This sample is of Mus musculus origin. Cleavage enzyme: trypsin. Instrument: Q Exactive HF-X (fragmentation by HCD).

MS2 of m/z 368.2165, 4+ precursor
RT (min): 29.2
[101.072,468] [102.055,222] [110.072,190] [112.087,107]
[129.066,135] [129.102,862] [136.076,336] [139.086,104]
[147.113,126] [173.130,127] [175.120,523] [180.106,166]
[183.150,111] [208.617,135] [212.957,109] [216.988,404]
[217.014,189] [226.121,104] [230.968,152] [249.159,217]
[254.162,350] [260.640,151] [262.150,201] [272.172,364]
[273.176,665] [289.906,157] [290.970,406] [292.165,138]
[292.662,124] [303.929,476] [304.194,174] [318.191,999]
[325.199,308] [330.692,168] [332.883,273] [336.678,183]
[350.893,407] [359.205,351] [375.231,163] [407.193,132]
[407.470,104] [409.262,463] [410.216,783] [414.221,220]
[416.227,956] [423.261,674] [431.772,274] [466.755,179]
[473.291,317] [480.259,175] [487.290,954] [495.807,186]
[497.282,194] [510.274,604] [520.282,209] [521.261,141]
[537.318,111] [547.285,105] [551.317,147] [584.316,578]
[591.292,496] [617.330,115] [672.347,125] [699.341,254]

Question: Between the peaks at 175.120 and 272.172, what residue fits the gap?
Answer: The peaks are 97.052 apart, matching proline (P) with residue mass 97.053.

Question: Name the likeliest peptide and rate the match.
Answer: RRPPQPIQQPPR, 99%

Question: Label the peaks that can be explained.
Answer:
101.072 → imm(Q)
112.087 → imm(R-NH3)
175.120 → y(1)
254.162 → b(4)^2
272.172 → y(2)
318.191 → b(5)^2
325.199 → b(8)^3
423.261 → b(7)^2
480.259 → y(4)-NH3
487.290 → b(8)^2
497.282 → y(4)
551.317 → b(9)^2
Probable second peptide in the scan: LYKDPAGPSR (3+), giving y(2) 262.150, y(3) 359.205, y(4) 416.227, b(4) 520.282, y(6) 584.316, b(5) 617.330, y(7) 699.341